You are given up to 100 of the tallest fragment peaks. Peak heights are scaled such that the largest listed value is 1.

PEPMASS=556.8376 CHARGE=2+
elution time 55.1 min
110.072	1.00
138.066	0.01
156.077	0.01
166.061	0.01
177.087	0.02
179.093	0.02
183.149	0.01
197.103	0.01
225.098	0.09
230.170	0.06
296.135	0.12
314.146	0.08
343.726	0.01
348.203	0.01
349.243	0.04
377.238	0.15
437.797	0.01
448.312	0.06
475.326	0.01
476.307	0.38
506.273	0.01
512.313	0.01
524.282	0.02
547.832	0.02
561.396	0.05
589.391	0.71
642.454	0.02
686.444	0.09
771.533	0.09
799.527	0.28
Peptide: [TMT6plex]-FVIPLHSA (confidence 0.99)
Molecular formula: C51[13C]4H86N11[15N]O12
Monoisotopic mass: 1111.6593 Da
Matched intensity: 97%
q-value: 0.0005
Stretches of unproven order: none
Annotated peaks: 110.072 (imm. H) | 177.087 (y2) | 197.103 (int(HS-CO)) | 225.098 (int(HS)) | 230.170 (tag ion) | 296.135 (y3-H2O) | 314.146 (y3) | 348.203 (int(PLH)) | 349.243 (a1) | 377.238 (b1) | 448.312 (a2) | 476.307 (b2) | 506.273 (y5-H2O) | 512.313 (b7²⁺) | 524.282 (y5) | 547.832 (p-H2O²⁺) | 561.396 (a3) | 589.391 (b3) | 686.444 (b4) | 771.533 (a5) | 799.527 (b5)

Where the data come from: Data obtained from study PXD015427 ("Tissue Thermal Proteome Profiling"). The biological source of the sample is Rattus norvegicus. Digestion: trypsin. MS instrument: Q Exactive | fragmentation: HCD.